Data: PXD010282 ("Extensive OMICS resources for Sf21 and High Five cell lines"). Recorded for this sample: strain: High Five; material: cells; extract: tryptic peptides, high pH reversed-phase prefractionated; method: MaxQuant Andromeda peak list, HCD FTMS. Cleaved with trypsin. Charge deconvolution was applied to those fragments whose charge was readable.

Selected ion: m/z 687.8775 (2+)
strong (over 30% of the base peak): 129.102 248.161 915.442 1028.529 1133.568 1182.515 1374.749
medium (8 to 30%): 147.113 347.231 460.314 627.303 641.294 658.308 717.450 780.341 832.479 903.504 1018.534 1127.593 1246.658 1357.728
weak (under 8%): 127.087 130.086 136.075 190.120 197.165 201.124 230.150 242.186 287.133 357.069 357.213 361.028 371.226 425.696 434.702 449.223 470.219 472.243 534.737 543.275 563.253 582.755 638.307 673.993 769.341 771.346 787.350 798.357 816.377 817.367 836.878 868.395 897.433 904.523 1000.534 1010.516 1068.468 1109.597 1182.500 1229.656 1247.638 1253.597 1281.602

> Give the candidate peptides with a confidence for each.
KLDDAN[Deamidated]GTVLVTK
Certainty: almost certain, 99%

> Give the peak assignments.
129.102: y1-H2O | 130.086: y1-NH3 | 147.113: y1 | 201.124: internal TV | 230.150: y2-H2O | 242.186: b2 | 248.161: y2 | 347.231: y3 | 357.213: b3 | 449.223: b9-H2O^2 | 460.314: y4 | 472.243: b4 | 543.275: b5 | 658.308: b6 | 717.450: y7 | 798.357: b8-H2O | 816.377: b8 | 832.479: y8 | 897.433: b9-H2O | 903.504: y9 | 915.442: b9 | 1000.534: y10-H2O | 1010.516: b10-H2O | 1018.534: y10 | 1028.529: b10 | 1109.597: b11-H2O | 1127.593: b11 | 1133.568: y11 | 1246.658: y12 | 1374.749: parent